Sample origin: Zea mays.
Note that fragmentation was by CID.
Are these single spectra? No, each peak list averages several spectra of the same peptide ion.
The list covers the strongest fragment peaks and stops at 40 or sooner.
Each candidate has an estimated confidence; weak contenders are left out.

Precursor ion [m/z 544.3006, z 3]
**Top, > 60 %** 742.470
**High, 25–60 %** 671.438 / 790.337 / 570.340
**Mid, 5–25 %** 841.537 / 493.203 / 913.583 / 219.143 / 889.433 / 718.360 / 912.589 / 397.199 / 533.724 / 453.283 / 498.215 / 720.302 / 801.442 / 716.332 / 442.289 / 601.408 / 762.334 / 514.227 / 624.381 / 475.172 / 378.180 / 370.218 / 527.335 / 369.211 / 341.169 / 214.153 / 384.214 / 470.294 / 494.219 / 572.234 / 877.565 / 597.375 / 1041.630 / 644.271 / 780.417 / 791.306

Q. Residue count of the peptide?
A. 15 residues.

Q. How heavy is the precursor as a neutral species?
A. A neutral mass of 1629.880 Da follows from (m/z − 1.00728) × 3.

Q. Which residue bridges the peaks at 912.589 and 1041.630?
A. The residue matching the gap of 129.041 is glutamate (E), residue mass 129.043.

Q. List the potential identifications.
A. FVMDPEAVAALQLVK - near certain

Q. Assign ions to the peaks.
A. 671.438 is y6, 742.470 is y7, 841.537 is y8, 912.589 is y9, 1041.630 is y10, 378.180 is b3, 493.203 is b4, 790.337 is b7, 889.433 is b8, 470.294 is y4-NH3, 572.234 is b5-H2O, 219.143 is a2, 762.334 is a7, 384.214 is internal-AALQ, 397.199 is internal-PEAV